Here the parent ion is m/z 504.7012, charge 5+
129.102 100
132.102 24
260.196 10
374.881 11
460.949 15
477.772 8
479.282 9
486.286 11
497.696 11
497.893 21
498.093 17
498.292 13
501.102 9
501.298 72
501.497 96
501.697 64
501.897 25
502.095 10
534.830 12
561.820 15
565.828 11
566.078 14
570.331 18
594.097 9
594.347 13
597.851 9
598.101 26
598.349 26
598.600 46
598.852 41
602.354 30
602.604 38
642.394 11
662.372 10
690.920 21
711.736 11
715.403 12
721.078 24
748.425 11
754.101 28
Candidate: KTEERKAKPAPSKTQARPVGVKI
Posterior probability: 0.90
Competing matches: none close
PTMs: none
Chemical formula: C110H195N35O32
Calculated mass: 2518.4707 Da
Precursor mass error: -0.4 ppm
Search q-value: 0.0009
From protein: Activator of 90 kDa heat shock protein ATPase homolog 1 (AHSA1, O95433)
Position in protein: 182-204
Observed mass: 2518.470 Da
Order not fixed by the main ion series: K1-K8, P9-A10, T14-G20
Explained peaks: 501.497 [p-NH3^5 iso1]; 501.298 [p-NH3^5]; 501.697 [p-NH3^5 iso2]; 754.101 [b21+++]; 501.897 [p-NH3^5 iso3]; 132.102 [y1]; 721.078 [b20+++]; 690.920 [y13++]; 570.331 [b10++]; 460.949 [y13+++]; 561.820 [b10-NH3++]; 534.830 [y10++]; 642.394 [y12++]; 486.286 [b8++]; 260.196 [y2]; 662.372 [b12++]; 501.102 [p-H2O^5]; 477.772 [b8-NH3++]

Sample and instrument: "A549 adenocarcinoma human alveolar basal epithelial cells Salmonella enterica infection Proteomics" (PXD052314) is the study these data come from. Species listed for the study: Escherichia coli and Homo sapiens. The study asks whether proteasome-derived peptides act as antimicrobial defense peptides and how proteasome composition changes during bacterial infection. A549 lung epithelial cells were infected with Salmonella enterica for 1 or 4 hours in triplicate and analysed by whole-cell shotgun proteomics, peptidomics of proteasome-derived peptides (MAPP) and proteasome pull-down proteomics. Experimental condition: strain: A549; material: cells. Proteolytic digestion was not part of the sample preparation. How were the spectra acquired? On Orbitrap Exploris 480, using HCD.